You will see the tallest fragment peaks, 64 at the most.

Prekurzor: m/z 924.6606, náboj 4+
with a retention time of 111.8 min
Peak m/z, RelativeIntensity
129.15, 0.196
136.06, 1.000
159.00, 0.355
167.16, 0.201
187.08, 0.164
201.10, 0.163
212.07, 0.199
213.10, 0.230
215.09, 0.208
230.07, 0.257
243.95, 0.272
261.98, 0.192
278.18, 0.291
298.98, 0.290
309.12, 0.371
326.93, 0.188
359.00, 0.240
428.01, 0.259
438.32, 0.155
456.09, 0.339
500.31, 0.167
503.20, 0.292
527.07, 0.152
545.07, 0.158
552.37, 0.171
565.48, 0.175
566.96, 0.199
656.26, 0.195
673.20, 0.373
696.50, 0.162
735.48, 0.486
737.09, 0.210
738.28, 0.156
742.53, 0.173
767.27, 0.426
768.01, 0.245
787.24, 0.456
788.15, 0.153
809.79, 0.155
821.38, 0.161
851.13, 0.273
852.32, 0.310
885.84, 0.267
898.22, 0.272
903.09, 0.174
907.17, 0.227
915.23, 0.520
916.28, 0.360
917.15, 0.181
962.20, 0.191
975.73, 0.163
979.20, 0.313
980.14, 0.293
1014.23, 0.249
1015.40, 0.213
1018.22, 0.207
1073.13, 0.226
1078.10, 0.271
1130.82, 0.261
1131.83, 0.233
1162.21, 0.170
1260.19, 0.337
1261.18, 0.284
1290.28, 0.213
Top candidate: GGYYYYHNLETQEGGWDEPPNFVQNSM[Oxidation]QLSR - 90%
Modified residues: oxidation on M27 | Chemical formula: C164H227N43O54S | Calculated monoisotopic mass: 3694.6059 Da | Error: +2.0 ppm | Explained intensity: 29% | Taxon: Homo sapiens | Observed mass: 3694.613 Da
Fragment annotation:
mz,ion
261.98,y2 +SR
503.20,y4 +QL
737.09,y6 +SM[Oxidation]
851.13,y7 +N
979.20,y8 +Q
1078.10,y9 +V
1018.22,b8
1260.19,b10 +LE
809.79,b13^2 +TQE
243.95,y2-H2O
962.20,y8-NH3
767.27,b6 or y13^2
136.06,imm. Y
159.00,imm. W
1261.18,b10 M+1

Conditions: The sample comes from Homo sapiens. Digestion enzyme: trypsin. Instrument = Orbitrap Fusion Lumos. Expect fragment mass errors of up to 0.5 m/z.